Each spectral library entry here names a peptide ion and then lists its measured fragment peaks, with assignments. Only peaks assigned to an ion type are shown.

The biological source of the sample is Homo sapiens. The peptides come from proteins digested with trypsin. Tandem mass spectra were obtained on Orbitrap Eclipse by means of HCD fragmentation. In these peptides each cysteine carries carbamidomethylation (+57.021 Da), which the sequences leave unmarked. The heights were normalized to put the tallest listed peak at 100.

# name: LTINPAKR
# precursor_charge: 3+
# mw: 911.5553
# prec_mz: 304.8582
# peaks
175.119=18% <y1>
187.144=100% <a2>
197.128=9% <b2-H2O>
215.139=21% <b2>
228.134=8% <internal-IN>
236.156=20% <y4(2+)>
284.663=8% <y5-NH3(2+)>
293.176=20% <y5(2+)>
303.214=6% <y2>
349.718=8% <y6(2+)>
374.250=4% <y3>
400.241=10% <y7(2+)>
471.303=82% <y4>
568.321=16% <y5-NH3>
585.343=95% <y5>
Probability correct: 99%